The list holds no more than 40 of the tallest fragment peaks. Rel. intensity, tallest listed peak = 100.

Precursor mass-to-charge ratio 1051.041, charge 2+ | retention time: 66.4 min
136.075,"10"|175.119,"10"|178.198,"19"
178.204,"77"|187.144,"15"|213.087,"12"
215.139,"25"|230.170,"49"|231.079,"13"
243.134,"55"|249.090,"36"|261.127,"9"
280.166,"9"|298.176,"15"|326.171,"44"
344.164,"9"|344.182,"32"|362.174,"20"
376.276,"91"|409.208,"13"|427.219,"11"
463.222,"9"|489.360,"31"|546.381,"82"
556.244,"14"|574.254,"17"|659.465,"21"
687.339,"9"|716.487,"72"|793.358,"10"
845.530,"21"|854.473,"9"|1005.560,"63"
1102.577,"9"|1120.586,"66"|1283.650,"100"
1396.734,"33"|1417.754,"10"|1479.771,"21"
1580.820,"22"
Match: IETITM[+15.9949]IYDC[+57.0215]EGLGLK[+229.1629], high
Modifications: oxidation on M6, carbamidomethylation on C10 and a TMT 6/10/11-plex tag on K16; Explained intensity: 80%; Bond coverage: 12 of 15; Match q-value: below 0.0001; Residues whose order the peaks leave open: I1-E2, I4-M6
Identified fragments:
136.075,"10" "imm Y"|175.119,"10" "?"|178.198,"19" "?"
178.204,"77" "?"|187.144,"15" "?"|213.087,"12" "?"
215.139,"25" "a2"|230.170,"49" "tag ion"|231.079,"13" "internal TM[+15.9949]-H2O"
243.134,"55" "b2"|249.090,"36" "internal TM[+15.9949]"|261.127,"9" "internal M[+15.9949]I"
280.166,"9" "?"|298.176,"15" "?"|326.171,"44" "b3-H2O"
344.164,"9" "internal ITM[+15.9949]-H2O"|344.182,"32" "b3"|362.174,"20" "internal ITM[+15.9949]"
376.276,"91" "y1"|409.208,"13" "?"|427.219,"11" "?"
463.222,"9" "internal TITM[+15.9949]"|489.360,"31" "y2"|546.381,"82" "y3"
556.244,"14" "?"|574.254,"17" "?"|659.465,"21" "y4"
687.339,"9" "b6-H2O"|716.487,"72" "y5"|793.358,"10" "?"
845.530,"21" "y6"|854.473,"9" "?"|1005.560,"63" "y7"
1102.577,"9" "y8-H2O"|1120.586,"66" "y8"|1283.650,"100" "y9"
1396.734,"33" "y10"|1417.754,"10" "?"|1479.771,"21" "y11-CH4SO"
1580.820,"22" "y12-CH4SO"

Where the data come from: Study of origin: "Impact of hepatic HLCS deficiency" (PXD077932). The specimen is from Mus musculus. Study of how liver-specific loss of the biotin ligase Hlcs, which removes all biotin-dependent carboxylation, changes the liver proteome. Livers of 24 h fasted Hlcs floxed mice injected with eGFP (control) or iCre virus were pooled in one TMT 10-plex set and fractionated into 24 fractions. Experimental condition: run type: fraction series; material: liver; genotype: Hlcs floxed; time: 24 h fasted; tmt mix: eGFP-injected control and iCre-injected Hlcs liver knockout; fraction: 14. Digest: trypsin. Which instrument and fragmentation? Orbitrap Fusion Lumos and HCD.